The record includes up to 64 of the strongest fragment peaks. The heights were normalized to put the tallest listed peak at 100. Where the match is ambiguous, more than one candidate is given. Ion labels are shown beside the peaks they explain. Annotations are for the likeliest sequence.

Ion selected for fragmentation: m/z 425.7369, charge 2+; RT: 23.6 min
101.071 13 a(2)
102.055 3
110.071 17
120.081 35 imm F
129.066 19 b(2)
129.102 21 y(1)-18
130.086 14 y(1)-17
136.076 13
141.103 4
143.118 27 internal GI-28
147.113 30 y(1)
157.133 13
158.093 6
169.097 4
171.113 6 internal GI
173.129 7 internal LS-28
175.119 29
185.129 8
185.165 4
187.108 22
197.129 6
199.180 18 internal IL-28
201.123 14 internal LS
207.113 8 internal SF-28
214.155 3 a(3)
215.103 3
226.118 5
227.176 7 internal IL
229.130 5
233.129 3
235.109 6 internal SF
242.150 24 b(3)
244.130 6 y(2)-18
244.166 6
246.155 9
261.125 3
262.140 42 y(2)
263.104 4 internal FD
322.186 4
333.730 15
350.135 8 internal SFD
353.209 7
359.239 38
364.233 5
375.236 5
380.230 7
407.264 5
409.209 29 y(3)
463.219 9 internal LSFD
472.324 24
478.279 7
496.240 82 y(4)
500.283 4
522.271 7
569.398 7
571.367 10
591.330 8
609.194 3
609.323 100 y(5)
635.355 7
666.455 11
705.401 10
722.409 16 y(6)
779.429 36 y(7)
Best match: AGILSFDK [firm, 99%]
Precursor mass error: -0.4 ppm | Intensity explained: 63% | Bond coverage: 7 of 7 | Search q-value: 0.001 | Species: Mus musculus | Neutral mass: 849.459 Da | Cleavage: one end was not made by the enzyme | Order not shown by the fragments: none

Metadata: The protein sample was treated with trypsin for digestion. Tandem mass spectra were obtained on Orbitrap Exploris 240 by means of HCD fragmentation.